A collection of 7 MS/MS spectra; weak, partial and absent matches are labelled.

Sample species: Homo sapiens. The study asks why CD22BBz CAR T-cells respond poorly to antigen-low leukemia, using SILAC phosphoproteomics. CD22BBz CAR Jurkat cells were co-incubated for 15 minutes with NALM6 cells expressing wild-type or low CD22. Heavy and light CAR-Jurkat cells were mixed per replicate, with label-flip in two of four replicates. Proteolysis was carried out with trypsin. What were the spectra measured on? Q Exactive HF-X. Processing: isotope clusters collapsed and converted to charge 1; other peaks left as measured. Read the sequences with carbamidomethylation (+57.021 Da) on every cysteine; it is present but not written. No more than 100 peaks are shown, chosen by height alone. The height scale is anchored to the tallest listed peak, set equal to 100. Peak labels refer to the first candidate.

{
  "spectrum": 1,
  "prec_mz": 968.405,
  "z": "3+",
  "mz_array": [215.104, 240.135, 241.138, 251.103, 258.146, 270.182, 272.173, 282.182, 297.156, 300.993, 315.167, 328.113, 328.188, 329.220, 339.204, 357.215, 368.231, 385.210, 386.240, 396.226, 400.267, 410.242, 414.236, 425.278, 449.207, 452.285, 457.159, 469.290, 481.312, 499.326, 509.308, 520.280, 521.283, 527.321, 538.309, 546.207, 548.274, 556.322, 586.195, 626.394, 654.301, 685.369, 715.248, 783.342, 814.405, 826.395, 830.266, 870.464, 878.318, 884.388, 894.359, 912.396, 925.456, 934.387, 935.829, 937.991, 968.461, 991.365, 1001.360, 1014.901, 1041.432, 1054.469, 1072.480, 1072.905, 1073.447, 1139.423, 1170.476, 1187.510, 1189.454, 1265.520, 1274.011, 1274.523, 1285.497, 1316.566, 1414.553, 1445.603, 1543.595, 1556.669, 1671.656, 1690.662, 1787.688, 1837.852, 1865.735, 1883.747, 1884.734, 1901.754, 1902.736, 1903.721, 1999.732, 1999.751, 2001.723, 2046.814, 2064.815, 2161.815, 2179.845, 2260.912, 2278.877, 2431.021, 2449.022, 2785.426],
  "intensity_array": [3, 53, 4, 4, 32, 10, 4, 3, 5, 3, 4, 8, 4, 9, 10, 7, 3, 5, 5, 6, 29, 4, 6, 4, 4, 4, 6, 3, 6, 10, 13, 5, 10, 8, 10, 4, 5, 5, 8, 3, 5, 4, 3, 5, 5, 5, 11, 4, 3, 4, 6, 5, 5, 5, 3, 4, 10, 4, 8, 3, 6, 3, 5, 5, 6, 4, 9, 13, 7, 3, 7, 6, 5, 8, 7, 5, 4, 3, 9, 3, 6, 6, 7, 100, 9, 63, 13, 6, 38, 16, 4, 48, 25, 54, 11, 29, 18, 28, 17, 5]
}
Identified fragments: 215.104 (int VD); 240.135 (b(3)-H2O); 241.138 (b(3)-H2O 13C); 258.146 (b(3)); 270.182 (int LVG); 328.113 (int PDD); 328.188 (int LVD); 329.220 (a(4)); 339.204 (b(4)-H2O); 357.215 (b(4)); 385.210 (int GLVD); 386.240 (a(5)); 396.226 (b(5)-H2O); 400.267 (y(3)); 414.236 (b(5)); 457.159 (int PDDE); 469.290 (y(4)-H3PO4); 499.326 (a(6)); 509.308 (b(6)-H2O); 527.321 (b(6)); 556.322 (y(5)-H3PO4); 626.394 (b(7)); 654.301 (y(5)); 685.369 (y(6)-H3PO4); 715.248 (int PDDEEE); 783.342 (y(6)); 814.405 (y(7)-H3PO4); 894.359 (y(7)-H2O); 912.396 (y(7)); 991.365 (y(16)-H2O²⁺); 1041.432 (y(8)); 1072.480 (y(9)-H3PO4); 1072.905 (y(17)-H2O²⁺); 1139.423 (y(18)²⁺); 1170.476 (y(9)); 1187.510 (y(10)-H3PO4); 1274.011 (y(21)²⁺); 1274.523 (y(21)²⁺ 13C); 1285.497 (y(10)); 1316.566 (y(11)-H3PO4); 1414.553 (y(11)); 1445.603 (y(12)-H3PO4); 1543.595 (y(12)); 1787.688 (y(14)); 1901.754 (y(16)-H3PO4); 1999.732 (y(16)); 2064.815 (y(17)-H3PO4); 2179.845 (y(18)-H3PO4); 2449.022 (y(21)-H3PO4)
Peptide candidates:
* GSLVGLVDYPDDEEEDEEEESS[Phospho]PRK: high, 95%
Cleavages seen: 16 of 24 | Residues whose order the peaks leave open: G1-L3, D8-Y9, P10-D11, D12-E13, S21-S22, P23-K25

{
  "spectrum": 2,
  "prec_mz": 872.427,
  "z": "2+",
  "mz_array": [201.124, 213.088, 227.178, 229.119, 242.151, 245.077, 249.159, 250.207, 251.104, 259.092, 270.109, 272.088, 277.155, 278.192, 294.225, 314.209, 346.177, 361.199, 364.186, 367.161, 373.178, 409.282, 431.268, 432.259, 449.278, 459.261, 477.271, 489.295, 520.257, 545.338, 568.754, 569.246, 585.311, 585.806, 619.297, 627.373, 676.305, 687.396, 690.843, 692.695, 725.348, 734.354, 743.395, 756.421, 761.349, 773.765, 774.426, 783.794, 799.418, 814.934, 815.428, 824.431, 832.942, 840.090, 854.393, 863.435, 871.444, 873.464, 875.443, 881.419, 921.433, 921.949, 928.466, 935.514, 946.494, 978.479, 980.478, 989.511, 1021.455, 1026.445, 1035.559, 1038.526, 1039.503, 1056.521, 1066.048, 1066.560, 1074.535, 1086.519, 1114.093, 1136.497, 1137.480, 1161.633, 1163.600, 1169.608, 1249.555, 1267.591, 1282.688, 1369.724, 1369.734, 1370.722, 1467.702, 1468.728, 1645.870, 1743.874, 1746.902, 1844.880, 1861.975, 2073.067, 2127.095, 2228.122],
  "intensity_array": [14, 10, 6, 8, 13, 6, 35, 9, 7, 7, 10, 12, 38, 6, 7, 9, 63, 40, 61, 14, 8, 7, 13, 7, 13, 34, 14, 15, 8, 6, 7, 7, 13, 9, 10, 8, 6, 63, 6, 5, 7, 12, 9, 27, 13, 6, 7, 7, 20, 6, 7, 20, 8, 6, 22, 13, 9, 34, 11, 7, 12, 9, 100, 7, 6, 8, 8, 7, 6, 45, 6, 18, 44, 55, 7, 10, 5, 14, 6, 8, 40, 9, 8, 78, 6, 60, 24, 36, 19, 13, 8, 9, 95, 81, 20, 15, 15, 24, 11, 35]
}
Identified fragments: 201.124 (int SI); 227.178 (int IL); 242.151 (int LQ); 249.159 (a(2)); 251.104 (int YS); 277.155 (b(2)); 314.209 (int SIL); 346.177 (b(3)-H2O); 361.199 (y(2)); 364.186 (b(3)); 449.278 (a(4)); 459.261 (b(4)-H2O); 477.271 (b(4)); 489.295 (y(3)); 568.754 (y(9)-H2O²⁺); 569.246 (y(9)-NH3²⁺); 585.311 (y(10)-H3PO4²⁺); 687.396 (y(5)); 690.843 (y(11)²⁺); 725.348 (y(12)-H2O²⁺); 734.354 (y(12)²⁺); 756.421 (y(6)-H3PO4); 854.393 (y(6)); 928.466 (y(8)-H3PO4); 1026.445 (y(8)); 1136.497 (b(10)-H2O); 1137.480 (b(10)-NH3); 1169.608 (y(10)-H3PO4); 1267.591 (y(10)); 1282.688 (y(11)-H3PO4); 1369.724 (y(12)-H3PO4); 1370.722 (y(12)-H3PO4 13C); 1467.702 (y(12))
Peptide candidates:
* LYSILQGDS[Phospho]PTKWR: very high, 99%
Cleavages seen: 8 of 13 | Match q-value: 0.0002 | Residues whose order the peaks leave open: L1-Y2, L5-Q6, G7-D8, P10-T11, W13-R14

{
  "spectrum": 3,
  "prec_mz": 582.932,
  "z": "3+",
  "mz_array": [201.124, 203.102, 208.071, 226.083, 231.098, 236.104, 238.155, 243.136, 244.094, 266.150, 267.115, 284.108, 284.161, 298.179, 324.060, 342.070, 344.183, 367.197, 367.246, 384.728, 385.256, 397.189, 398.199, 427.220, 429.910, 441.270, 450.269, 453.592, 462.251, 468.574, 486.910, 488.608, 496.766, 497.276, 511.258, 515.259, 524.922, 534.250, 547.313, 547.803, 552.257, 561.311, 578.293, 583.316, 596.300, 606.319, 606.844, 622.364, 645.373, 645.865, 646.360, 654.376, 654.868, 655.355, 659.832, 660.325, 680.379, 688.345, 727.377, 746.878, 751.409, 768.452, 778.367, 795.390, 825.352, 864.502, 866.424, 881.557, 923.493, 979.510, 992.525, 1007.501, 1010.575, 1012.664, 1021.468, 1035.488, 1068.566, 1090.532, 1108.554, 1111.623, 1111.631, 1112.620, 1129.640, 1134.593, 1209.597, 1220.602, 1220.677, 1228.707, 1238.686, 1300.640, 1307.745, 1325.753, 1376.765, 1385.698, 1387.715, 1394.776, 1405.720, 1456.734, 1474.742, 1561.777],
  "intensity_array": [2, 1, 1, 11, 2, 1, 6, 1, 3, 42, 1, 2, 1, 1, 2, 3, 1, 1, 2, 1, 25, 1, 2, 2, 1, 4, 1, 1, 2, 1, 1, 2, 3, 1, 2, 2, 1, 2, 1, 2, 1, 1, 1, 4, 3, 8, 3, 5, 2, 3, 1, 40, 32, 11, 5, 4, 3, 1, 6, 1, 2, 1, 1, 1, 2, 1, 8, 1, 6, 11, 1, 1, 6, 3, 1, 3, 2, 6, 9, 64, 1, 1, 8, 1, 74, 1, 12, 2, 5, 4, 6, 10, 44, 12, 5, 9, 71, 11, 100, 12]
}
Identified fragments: 201.124 (int VT); 203.102 (int TE-CO); 231.098 (int TE); 243.136 (int EL); 244.094 (b(3)-H3PO4); 266.150 (int SPV-H2O); 284.161 (int SPV); 298.179 (int PVT); 324.060 (b(3)-H2O); 342.070 (b(3)); 344.183 (int TEL); 367.246 (y(3)-H2O); 384.728 (y(7)-H3PO4²⁺); 385.256 (y(3)); 398.199 (y(6)²⁺); 427.220 (int PVTE); 441.270 (y(8)-H3PO4²⁺); 534.250 (y(4)-H2O); 552.257 (y(4)); 596.300 (y(10)-H2O²⁺); 654.376 (y(12)-H3PO4²⁺); 746.878 (y(13)²⁺); 768.452 (y(7)-H3PO4); 778.367 (y(6)-NH3); 795.390 (y(6)); 866.424 (y(7)); 979.510 (y(8)); 1010.575 (y(9)-H3PO4); 1090.532 (y(9)-H2O); 1108.554 (y(9)); 1111.623 (y(10)-H3PO4); 1112.620 (y(10)-H3PO4 13C); 1209.597 (y(10)); 1307.745 (y(12)-H3PO4); 1387.715 (y(12)-H2O); 1394.776 (y(13)-H3PO4); 1405.720 (y(12)); 1474.742 (y(13)-H2O); 1561.777 (y(14)-H2O)
Peptide candidates:
* S[Phospho]SSPVTELASRS[Phospho]PIR: low, 60%
* SS[Phospho]SPVTELASRS[Phospho]PIR: very low, 25%
* SSS[Phospho]PVTELASRS[Phospho]PIR: very low, 15%
Too few site-determining ions to place the modification firmly.

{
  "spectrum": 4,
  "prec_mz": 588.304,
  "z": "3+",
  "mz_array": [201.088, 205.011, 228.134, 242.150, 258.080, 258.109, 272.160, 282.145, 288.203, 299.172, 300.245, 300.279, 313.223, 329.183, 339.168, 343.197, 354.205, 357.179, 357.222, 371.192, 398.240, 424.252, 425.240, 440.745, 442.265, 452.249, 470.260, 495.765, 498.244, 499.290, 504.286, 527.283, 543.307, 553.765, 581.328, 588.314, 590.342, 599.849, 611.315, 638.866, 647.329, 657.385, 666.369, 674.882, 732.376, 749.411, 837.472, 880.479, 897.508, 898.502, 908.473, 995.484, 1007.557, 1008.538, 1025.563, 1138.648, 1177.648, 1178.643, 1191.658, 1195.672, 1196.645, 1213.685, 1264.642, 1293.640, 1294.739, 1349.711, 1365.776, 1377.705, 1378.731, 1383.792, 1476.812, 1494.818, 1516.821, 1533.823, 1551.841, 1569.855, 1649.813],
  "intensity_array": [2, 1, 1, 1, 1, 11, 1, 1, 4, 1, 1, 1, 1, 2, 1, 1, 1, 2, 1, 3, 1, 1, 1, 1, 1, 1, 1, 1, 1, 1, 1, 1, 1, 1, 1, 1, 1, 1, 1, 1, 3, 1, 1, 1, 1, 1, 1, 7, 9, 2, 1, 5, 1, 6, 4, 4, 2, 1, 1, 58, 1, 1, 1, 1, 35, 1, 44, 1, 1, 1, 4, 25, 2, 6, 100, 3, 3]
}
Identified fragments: 201.088 (int EA); 228.134 (int AVG); 242.150 (int LQ); 258.109 (int GEA); 272.160 (a(3)); 282.145 (b(3)-H2O); 288.203 (y(2)); 299.172 (int GLQ); 343.197 (a(4)); 357.179 (int GEAV); 357.222 (y(3)-H3PO4); 371.192 (b(4)); 398.240 (int VGLQ); 442.265 (a(5)); 452.249 (b(5)-H2O); 470.260 (b(5)); 498.244 (y(7)²⁺); 499.290 (a(6)); 527.283 (b(6)); 543.307 (y(4)-H3PO4); 553.765 (y(8)-NH3²⁺); 647.329 (y(10)²⁺); 732.376 (y(12)²⁺); 897.508 (y(7)-H3PO4); 995.484 (y(7)); 1025.563 (y(8)-H3PO4); 1138.648 (y(9)-H3PO4); 1195.672 (y(10)-H3PO4); 1293.640 (y(10)); 1294.739 (y(11)-H3PO4); 1365.776 (y(12)-H3PO4); 1494.818 (y(13)-H3PO4); 1551.841 (y(14)-H3PO4); 1649.813 (y(14))
Peptide candidates:
* IGEAVGLQPTRWS[Phospho]LR: moderate, 80%
* IGEAVGLQPT[Phospho]RWSLR: very low, 15%
Too few site-determining ions to place the modification firmly.

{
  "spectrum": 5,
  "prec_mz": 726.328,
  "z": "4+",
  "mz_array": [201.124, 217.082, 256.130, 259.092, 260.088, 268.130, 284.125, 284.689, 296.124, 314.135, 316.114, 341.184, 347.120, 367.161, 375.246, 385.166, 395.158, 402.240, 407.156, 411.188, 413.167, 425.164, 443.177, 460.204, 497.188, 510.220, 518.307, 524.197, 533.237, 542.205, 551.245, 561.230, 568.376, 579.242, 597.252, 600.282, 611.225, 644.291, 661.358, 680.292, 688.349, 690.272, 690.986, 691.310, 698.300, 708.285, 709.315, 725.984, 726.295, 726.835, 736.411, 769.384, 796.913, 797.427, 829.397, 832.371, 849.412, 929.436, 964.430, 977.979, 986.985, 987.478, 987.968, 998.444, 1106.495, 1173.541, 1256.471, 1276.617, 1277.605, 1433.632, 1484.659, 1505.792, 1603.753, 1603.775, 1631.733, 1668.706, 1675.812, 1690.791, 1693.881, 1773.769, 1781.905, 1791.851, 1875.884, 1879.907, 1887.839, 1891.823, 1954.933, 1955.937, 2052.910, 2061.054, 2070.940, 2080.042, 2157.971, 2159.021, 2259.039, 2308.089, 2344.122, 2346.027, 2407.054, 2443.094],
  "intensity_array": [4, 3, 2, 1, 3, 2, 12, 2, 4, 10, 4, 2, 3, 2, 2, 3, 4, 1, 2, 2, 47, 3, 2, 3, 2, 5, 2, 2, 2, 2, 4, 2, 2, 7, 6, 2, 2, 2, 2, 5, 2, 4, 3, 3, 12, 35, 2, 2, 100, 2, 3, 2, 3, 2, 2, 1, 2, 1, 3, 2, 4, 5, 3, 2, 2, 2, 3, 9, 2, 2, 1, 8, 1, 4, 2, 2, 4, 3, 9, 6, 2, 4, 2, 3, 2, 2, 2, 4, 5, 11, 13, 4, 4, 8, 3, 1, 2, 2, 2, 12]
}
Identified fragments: 201.124 (b(2)); 260.088 (int SGD); 347.120 (int SSGD); 460.204 (b(5)); 518.307 (y(4)); 644.291 (b(7)); 690.986 (y(18)³⁺); 832.371 (b(9)); 849.412 (y(7)); 929.436 (b(10)); 964.430 (y(8)); 986.985 (y(18)-H3PO4²⁺); 987.478 (y(18)-H3PO4²⁺ 13C); 998.444 (b(11)-H2O); 1173.541 (y(21)²⁺); 1276.617 (y(11)); 1668.706 (y(14)-H2O); 1675.812 (y(15)-H3PO4); 1773.769 (y(15)); 1875.884 (y(17)-H3PO4); 1955.937 (b(20)-H3PO4); 2052.910 (y(18)-H2O); 2070.940 (y(18)); 2157.971 (y(19)); 2259.039 (y(20)); 2346.027 (y(21)); 2443.094 (y(22))
Peptide candidates:
* LSSGDPSTSPSLSQTT[Phospho]PSKDTDDQSRK: low, 55%
* LSSGDPSTSPSLSQT[Phospho]TPSKDTDDQSRK: very low, 20%
* LSSGDPSTSPSLS[Phospho]QTTPSKDTDDQSRK: very low, 10%
Too few site-determining ions to place the modification firmly.

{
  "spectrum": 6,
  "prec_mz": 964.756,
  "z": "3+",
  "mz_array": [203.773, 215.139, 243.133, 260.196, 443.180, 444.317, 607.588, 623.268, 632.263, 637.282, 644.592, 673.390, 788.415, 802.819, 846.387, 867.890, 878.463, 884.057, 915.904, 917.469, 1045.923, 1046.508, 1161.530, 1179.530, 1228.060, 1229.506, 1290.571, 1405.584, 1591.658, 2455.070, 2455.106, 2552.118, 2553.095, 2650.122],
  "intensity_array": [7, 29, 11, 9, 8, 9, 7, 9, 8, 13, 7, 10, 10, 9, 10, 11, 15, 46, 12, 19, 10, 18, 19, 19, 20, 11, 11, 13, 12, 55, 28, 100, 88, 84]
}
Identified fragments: 215.139 (a(2)); 243.133 (b(2)); 260.196 (y(2)); 444.317 (y(4)); 637.282 (y(11)-NH3²⁺); 673.390 (y(6)); 788.415 (y(7)); 917.469 (y(8)); 1046.508 (y(9)); 1161.530 (y(10)); 1179.530 (y(21)-H3PO4²⁺); 1228.060 (y(22)-H3PO4²⁺); 1290.571 (y(11)); 1405.584 (y(12)); 1591.658 (y(14)); 2455.106 (y(22)-H3PO4); 2552.118 (y(23)-H3PO4); 2650.122 (y(23))
Peptide candidates:
* ELPPPS[Phospho]EEIKTGEDEDEEDNDALLK: moderate, 75%
* ELPPPSEEIKT[Phospho]GEDEDEEDNDALLK: very low, 20%
Too few site-determining ions to place the modification firmly.

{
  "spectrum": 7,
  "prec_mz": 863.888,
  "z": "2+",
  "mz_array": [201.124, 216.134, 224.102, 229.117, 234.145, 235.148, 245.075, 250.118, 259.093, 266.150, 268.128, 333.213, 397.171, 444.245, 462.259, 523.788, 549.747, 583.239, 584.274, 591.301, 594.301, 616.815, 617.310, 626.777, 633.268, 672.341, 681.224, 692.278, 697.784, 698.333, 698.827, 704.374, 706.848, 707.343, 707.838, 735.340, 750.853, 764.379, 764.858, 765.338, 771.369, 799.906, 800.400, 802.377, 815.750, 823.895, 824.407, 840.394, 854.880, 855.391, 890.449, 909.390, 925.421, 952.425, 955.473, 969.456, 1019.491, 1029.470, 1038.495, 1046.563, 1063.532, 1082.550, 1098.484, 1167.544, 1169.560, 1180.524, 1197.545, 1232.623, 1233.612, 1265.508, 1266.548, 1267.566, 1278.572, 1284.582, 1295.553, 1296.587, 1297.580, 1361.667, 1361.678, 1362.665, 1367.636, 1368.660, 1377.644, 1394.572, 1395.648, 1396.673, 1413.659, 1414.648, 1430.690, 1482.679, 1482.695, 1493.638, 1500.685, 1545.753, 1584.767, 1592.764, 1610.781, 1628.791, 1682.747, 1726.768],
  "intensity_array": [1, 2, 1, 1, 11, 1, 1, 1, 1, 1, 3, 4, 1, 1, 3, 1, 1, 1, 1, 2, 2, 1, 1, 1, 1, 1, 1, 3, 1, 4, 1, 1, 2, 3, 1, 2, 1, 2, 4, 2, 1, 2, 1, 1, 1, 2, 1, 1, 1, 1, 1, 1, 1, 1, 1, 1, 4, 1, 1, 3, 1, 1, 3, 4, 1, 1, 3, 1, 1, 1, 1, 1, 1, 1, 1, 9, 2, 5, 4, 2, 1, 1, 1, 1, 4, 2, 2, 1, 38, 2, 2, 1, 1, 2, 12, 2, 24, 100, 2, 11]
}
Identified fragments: 216.134 (y(2)-H2O); 234.145 (y(2)); 235.148 (y(2) 13C); 268.128 (b(3)-H3PO4); 333.213 (y(3)); 397.171 (b(4)-H3PO4); 444.245 (y(4)-H2O); 462.259 (y(4)); 523.788 (y(8)²⁺); 583.239 (b(6)-H3PO4); 584.274 (b(10)-H3PO4²⁺); 591.301 (y(5)); 616.815 (y(10)²⁺); 633.268 (b(10)²⁺); 697.784 (b(11)²⁺); 698.333 (b(12)-H3PO4²⁺); 764.379 (y(13)-H2O²⁺); 854.880 (precursor-H2O²⁺); 925.421 (b(8)-H3PO4); 1038.495 (b(9)-H3PO4); 1046.563 (y(8)); 1167.544 (b(10)-H3PO4); 1232.623 (y(10)); 1296.587 (b(11)-H3PO4); 1297.580 (b(11)-H3PO4 13C); 1361.667 (y(11)); 1362.665 (y(11) 13C); 1394.572 (b(11)); 1395.648 (b(12)-H3PO4); 1430.690 (y(12)-H2O); 1482.679 (b(13)-H3PO4); 1493.638 (b(12)); 1545.753 (y(13)); 1726.768 (precursor)
Peptide candidates:
* T[Phospho]PSEADRWLEEVSK: low, 55%
* TPS[Phospho]EADRWLEEVSK: low, 45%
Too few site-determining ions to place the modification firmly.